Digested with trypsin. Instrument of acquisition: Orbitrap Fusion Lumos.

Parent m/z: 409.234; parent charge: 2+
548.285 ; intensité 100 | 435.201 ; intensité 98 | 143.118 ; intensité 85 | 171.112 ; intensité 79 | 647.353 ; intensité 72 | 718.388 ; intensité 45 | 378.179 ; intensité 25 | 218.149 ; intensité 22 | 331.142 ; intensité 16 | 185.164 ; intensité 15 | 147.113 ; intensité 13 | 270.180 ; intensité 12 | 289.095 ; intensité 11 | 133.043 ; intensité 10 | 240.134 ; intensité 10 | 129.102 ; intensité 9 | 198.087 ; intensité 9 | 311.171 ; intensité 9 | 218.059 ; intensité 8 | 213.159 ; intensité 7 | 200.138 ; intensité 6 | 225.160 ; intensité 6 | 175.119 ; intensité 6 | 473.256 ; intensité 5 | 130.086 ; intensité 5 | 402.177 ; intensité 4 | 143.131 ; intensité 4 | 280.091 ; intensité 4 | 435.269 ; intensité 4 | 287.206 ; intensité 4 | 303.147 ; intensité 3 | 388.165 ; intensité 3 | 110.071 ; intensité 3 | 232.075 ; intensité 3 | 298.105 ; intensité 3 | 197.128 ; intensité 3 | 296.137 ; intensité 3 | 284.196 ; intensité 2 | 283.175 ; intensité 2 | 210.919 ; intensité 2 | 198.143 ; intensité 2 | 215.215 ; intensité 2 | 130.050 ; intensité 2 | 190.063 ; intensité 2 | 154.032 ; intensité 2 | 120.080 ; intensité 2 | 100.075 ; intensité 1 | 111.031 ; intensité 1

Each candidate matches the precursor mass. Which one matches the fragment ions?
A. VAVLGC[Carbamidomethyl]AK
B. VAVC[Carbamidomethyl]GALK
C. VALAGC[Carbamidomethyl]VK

Choice A (VAVLGC[Carbamidomethyl]AK).

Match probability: 99%
Identified fragments: 129.10 = y1-H2O; 130.09 = y1-NH3; 133.04 = imm C(cam); 143.12 = a2; 147.11 = y1; 171.11 = b2; 185.16 = internal VL-CO; 190.06 = internal GC[Carbamidomethyl]-CO; 200.14 = y2-H2O; 213.16 = internal VL; 218.06 = internal GC[Carbamidomethyl]; 218.15 = y2; 232.08 = internal C[Carbamidomethyl]A; 270.18 = b3; 284.20 = internal AVL; 289.10 = internal GC[Carbamidomethyl]A; 331.14 = internal LGC[Carbamidomethyl]; 378.18 = y3; 402.18 = internal LGC[Carbamidomethyl]A; 435.20 = y4; 548.29 = y5; 647.35 = y6; 718.39 = y7